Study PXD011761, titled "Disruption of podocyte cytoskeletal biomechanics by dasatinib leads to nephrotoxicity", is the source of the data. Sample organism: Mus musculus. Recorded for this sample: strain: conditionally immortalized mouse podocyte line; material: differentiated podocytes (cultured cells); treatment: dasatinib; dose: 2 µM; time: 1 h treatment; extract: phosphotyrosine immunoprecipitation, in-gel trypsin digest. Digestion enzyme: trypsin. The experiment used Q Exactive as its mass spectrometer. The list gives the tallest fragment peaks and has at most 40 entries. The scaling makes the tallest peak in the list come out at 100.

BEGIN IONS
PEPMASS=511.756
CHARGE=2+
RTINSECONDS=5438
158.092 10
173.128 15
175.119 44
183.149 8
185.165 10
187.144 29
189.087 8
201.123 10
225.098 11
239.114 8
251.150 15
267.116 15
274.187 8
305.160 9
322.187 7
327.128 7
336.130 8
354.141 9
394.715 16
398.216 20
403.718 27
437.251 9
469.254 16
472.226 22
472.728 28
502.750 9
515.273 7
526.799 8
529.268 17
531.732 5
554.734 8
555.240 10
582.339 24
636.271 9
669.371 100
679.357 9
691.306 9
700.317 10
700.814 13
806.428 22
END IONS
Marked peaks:
158.09  y1-NH3
173.13  int SL-CO
175.12  y1
189.09  a2
201.12  int SL
225.10  int HS
239.11  int TH
305.16  y2-NH3
322.19  y2
336.13  b3-H2O
354.14  b3
394.72  y6-H2O^2
403.72  y6^2
469.25  y3
502.75  p-H2O^2
582.34  y4
669.37  y5
806.43  y6
Assignment: DTHSLFFR, 0.99
Modifications: none; Formula: C47H67N13O13; Calculated monoisotopic mass: 1021.4981 Da; Share of listed intensity explained: 56%; Backbone bonds with an ion: 6 of 7; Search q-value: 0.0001; Protein match: Dolichyl-diphosphooligosaccharide--protein glycosyltransferase 48 kDa subunit (Ddost, O54734); Species: Mus musculus; Stretches of unproven order: D1-T2